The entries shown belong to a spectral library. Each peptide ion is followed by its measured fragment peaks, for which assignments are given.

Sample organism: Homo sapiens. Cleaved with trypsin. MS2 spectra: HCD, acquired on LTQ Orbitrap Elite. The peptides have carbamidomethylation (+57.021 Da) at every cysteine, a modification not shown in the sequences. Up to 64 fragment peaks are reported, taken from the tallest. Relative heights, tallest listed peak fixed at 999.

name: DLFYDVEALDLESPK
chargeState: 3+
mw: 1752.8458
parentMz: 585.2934
moz: [120.081, 129.102, 130.050, 136.075, 141.103, 147.113, 156.102, 157.134, 183.112, 185.093, 185.128, 187.107, 201.123, 201.143, 215.102, 226.154, 229.118, 244.165, 251.102, 261.160, 279.098, 283.143, 287.169, 300.153, 311.138, 331.200, 344.144, 358.160, 376.187, 378.165, 401.217, 415.181, 424.215, 426.166, 429.198, 430.224, 442.227, 443.220, 445.198, 460.240, 497.238, 507.206, 528.269, 539.248, 540.259, 573.326, 608.267, 636.259, 654.276, 670.336, 688.350, 704.375, 725.328, 753.342, 801.434, 872.470, 882.385, 955.456, 983.490, 1001.513, 1100.578, 1136.860, 1215.614, 1217.611]
abundance: [532, 54, 21, 247, 21, 85, 34, 81, 68, 26, 41, 85, 999, 20, 22, 62, 377, 432, 36, 24, 90, 168, 20, 76, 59, 297, 54, 55, 162, 26, 20, 55, 25, 297, 35, 21, 73, 26, 31, 127, 35, 49, 21, 44, 20, 250, 23, 32, 124, 49, 663, 22, 32, 48, 254, 257, 49, 19, 41, 125, 63, 21, 92, 22]
annotation: ["imm(F)", "y1-H2O", null, "imm(Y)", null, "y1", null, "int AL-CO", null, "int SP", "int AL", "int DV-CO", "a2", null, "int DV", "y2-H2O", "b2", "y2", "int YD-CO", "int LF", "int YD", "int FY-CO", "y5++", "int VEA", "int FY", "y3", "int DVE", "int DLE", "b3", "int YDV", "y7++", "int DVEA", null, "int FYD", "int EALD", null, "y4-H2O", "y4-NH3", null, "y4", null, "int YDVE", null, "b4", null, "y5", null, "b5-H2O", "b5", "y6-H2O", "y6", null, null, "b6", "y7", "y8", "b7", null, "y9-H2O", "y9", "y10", null, "y11", null]
ID confidence: 90%

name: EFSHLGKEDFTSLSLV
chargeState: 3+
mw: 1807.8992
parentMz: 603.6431
moz: [120.081, 129.102, 130.086, 147.112, 155.118, 159.091, 171.077, 173.128, 183.112, 189.087, 201.124, 221.128, 231.112, 231.170, 233.164, 249.124, 277.120, 318.145, 346.138, 452.242, 455.202, 473.213, 483.198, 501.208, 513.237, 548.251, 572.775, 581.776, 586.292, 596.280, 607.278, 607.783, 614.293, 616.294, 616.786, 628.299, 630.288, 637.298, 646.302, 649.295, 653.300, 658.800, 663.303, 667.312, 671.314, 671.807, 680.816, 689.816, 690.309, 693.909, 694.396, 697.333, 706.322, 715.330, 724.344, 737.852, 772.355, 780.869, 781.380, 1043.484, 1095.493, 1112.503, 1113.522, 1190.552]
abundance: [999, 95, 47, 55, 49, 47, 55, 284, 45, 60, 128, 45, 96, 199, 80, 143, 49, 53, 60, 45, 54, 63, 90, 106, 61, 51, 47, 43, 55, 112, 43, 55, 167, 91, 45, 64, 44, 81, 49, 58, 44, 58, 52, 54, 77, 130, 128, 80, 50, 115, 64, 46, 81, 80, 60, 47, 53, 56, 83, 63, 48, 69, 49, 65]
annotation: ["imm(F)", null, null, null, null, null, "int TS-H2O", "int SL-CO", "int SL-H2O", "int TS", "int SL", null, null, "y2", null, "a2", "b2", null, "b3-H2O", null, null, "a4", "b4-H2O", "b4", "b9-H2O++", null, null, null, null, "b5-H2O", null, null, "b5", null, null, null, null, "b11-H2O++", "b11++", null, "b6-H2O", null, null, null, "b6", null, "b12-H2O++", "b12++", null, null, null, null, null, null, null, "b13-NH3++", null, "b14-H2O++", null, "b9", null, null, null, "b10"]
ID confidence: 99%

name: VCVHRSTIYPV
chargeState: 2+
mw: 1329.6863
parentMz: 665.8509
moz: [120.955, 124.067, 129.102, 133.043, 136.075, 169.133, 215.139, 215.160, 232.111, 233.129, 237.097, 243.079, 254.125, 260.106, 261.121, 370.185, 378.201, 398.701, 406.712, 411.706, 413.721, 420.711, 427.719, 441.238, 454.249, 454.751, 455.240, 463.254, 468.247, 477.253, 492.233, 496.233, 510.246, 528.255, 544.787, 558.782, 567.339, 635.305, 652.330, 694.400, 730.389, 758.390, 796.386, 812.420, 822.406, 823.396, 835.460, 840.413, 854.436, 857.458, 909.468, 925.503, 936.458, 937.498, 952.513, 953.499, 972.528, 989.504, 1017.489, 1071.591, 1073.560, 1088.567, 1116.560, 1231.615]
abundance: [15, 22, 26, 18, 200, 22, 999, 19, 26, 32, 19, 17, 19, 93, 32, 19, 98, 20, 31, 122, 13, 180, 21, 17, 15, 17, 15, 121, 85, 104, 18, 16, 48, 15, 59, 42, 13, 13, 28, 17, 17, 19, 22, 26, 32, 23, 40, 115, 20, 29, 46, 195, 13, 22, 41, 292, 65, 16, 30, 81, 20, 389, 464, 17]
annotation: [null, null, null, "imm(C(cam))", "imm(Y)", null, "y2", null, "a2", "int YP-CO", null, null, null, "b2", "int YP", "b6++", "y3", null, null, "b7-H2O++", null, "b7++", null, null, null, null, null, null, "b8-H2O++", "b8++", null, "b4", null, null, null, "b9++", null, "b5-NH3", "b5", null, null, null, null, "a7", "b7-H2O", null, "y7", "b7", null, null, null, "a8", null, null, null, "b8", "y8", null, null, "y9", null, "a9", "b9", "y10"]
ID confidence: 99%